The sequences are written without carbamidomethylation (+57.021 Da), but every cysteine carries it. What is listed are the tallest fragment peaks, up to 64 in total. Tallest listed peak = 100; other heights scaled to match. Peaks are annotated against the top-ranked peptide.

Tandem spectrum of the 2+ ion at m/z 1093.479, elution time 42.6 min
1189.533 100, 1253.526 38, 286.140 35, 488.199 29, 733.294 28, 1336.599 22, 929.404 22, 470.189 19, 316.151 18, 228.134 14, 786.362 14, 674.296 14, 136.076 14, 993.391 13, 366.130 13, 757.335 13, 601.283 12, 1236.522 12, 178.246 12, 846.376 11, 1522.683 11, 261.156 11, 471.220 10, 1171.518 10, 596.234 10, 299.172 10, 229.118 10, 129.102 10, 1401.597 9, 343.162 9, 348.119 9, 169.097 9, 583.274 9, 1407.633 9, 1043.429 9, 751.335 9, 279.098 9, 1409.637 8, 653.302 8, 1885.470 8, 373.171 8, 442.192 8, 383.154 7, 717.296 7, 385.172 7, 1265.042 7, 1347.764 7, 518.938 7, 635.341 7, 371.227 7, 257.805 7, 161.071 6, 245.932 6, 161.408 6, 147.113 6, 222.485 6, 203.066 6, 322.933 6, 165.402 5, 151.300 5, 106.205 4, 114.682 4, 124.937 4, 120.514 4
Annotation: y1 +K at 147.11; y2 +N at 261.16; y5 +M[Dioxidation]GD at 596.23; y6 +H at 733.29; y7 +L at 846.38; y10 +PYM[Oxidation] at 1253.53; b2 +SD at 203.07; b3 +L at 316.15; b4 +G at 373.17; b5 +D at 488.20; b6 +L at 601.28; b8 +NA at 786.36; y1-H2O at 129.10; y10-CH4SO at 1189.53; y11-CH4SO at 1336.60; y12-CH4SO at 1407.63; b5-H2O at 470.19; b6-H2O at 583.27; int DLG at 286.14; int LNA at 299.17; int DLN at 343.16; imm Y at 136.08
Rank 1: SDLGDLNAFPYM[Oxidation]LHM[Dioxidation]GDNK (confidence 85%)
Mods: oxidation on M12 and dioxidation on M15
Molecular formula: C93H140N24O33S2
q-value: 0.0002
Protein: TerD domain-containing protein (CUB97_09260, A0A2M8MB32)
Protein's organism: Prevotella intermedia
Measured neutral mass: 2184.943 Da

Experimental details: Derived from Prevotella intermedia ATCC 25611 = DSM 20706. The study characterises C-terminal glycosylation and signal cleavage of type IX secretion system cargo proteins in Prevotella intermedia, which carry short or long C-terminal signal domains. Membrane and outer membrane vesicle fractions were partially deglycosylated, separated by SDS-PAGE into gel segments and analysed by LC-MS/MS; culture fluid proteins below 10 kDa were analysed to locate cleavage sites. The sample: strain: ATCC 25611; medium: brain-heart infusion and tryptic soy broth with hemin, vitamin K and cysteine; time: 24 h growth. Proteolysis: trypsin. Note that the instrument was Orbitrap Fusion Lumos.